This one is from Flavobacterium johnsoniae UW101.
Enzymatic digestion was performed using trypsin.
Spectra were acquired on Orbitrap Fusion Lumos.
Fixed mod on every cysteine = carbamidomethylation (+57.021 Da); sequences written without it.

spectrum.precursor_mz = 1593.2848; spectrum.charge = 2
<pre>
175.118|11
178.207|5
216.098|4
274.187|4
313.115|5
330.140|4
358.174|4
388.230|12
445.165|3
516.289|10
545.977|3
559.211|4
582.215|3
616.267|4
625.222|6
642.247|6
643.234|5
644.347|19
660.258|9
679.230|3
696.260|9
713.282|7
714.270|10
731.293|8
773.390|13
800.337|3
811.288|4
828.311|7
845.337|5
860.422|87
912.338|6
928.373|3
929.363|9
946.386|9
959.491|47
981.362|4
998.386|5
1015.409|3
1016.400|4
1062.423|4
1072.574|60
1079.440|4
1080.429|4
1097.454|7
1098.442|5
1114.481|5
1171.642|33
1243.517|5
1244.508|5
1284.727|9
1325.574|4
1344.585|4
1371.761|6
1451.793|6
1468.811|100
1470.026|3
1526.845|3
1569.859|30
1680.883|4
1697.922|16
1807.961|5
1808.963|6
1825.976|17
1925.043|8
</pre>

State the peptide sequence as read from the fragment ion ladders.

The precursor is at m/z 1593.2848, its charge is 2+, and its neutral mass is 3184.555 Da.

y series from the C-terminal end, starting value H2O + H+ (19.018):
y1 175.118: +156.100 = R
y2 274.187: +99.069 = V
y3 388.230: +114.043 = N
y4 516.289: +128.059 = Q
y5 644.347: +128.058 = Q
y6 773.390: +129.043 = E
y7 860.422: +87.032 = S
y8 959.491: +99.069 = V
y9 1072.574: +113.083 = L/I
y10 1171.642: +99.068 = V
y11 1284.727: +113.085 = L/I
y12 1371.761: +87.034 = S
y13 1468.811: +97.050 = P
y14 1569.859: +101.048 = T
y15 1697.922: +128.063 = Q
y16 1825.976: +128.054 = Q
y17 1925.043: +99.067 = V
Interval from the last y ion to the full peptide (MH+): 1260.52 = a gap (residues unknown)

From a start of one proton (1.007), the b ions read from the N-terminal end:
b? 445.165: +444.158 = a gap (residues unknown)
b? 559.211: +114.046 = N
b? 660.258: +101.047 = T
b? 731.293: +71.035 = A
b? 845.337: +114.044 = N
b? 946.386: +101.049 = T

Across the two ladders, b 946.386 to the complement of y 1925.043: 315.14 = possibly E + W

These steps get as far as <444.158>NTANT<315.14>VQQTPSLVLVSEQQNVR, leaving the gaps open. L = Leu or Ile.

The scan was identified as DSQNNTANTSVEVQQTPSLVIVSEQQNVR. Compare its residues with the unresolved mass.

- DSQN: calculated 444.160, observed 444.158
- SVE: calculated 315.143, observed 315.14
Total: 3184.560 Da calculated, 3184.555 Da from the precursor.

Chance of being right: 0.99
Peak annotations: 175.12 = y1, 274.19 = y2, 388.23 = y3, 516.29 = y4, 644.35 = y5, 773.39 = y6, 860.42 = y7, 959.49 = y8, 1072.57 = y9, 1171.64 = y10, 1284.73 = y11, 1371.76 = y12, 1468.81 = y13, 1569.86 = y14, 1697.92 = y15, 1825.98 = y16, 1925.04 = y17, 445.17 = b4, 559.21 = b5, 660.26 = b6, 731.29 = b7, 845.34 = b8, 946.39 = b9, 1451.79 = y13-NH3, 1680.88 = y15-NH3, 1807.96 = y16-H2O, 1808.96 = y16-NH3, 313.12 = b3-H2O, 642.25 = b6-H2O, 643.23 = b6-NH3, 713.28 = b7-H2O, 714.27 = b7-NH3, 828.31 = b8-NH3, 928.37 = b9-H2O, 929.36 = b9-NH3, 1015.41 = b10-H2O, 1016.40 = b10-NH3, 1114.48 = b11-H2O, 1243.52 = b12-H2O, 1244.51 = b12-NH3, 216.10 = internal SQ, 330.14 = internal SQN, 358.17 = internal QQT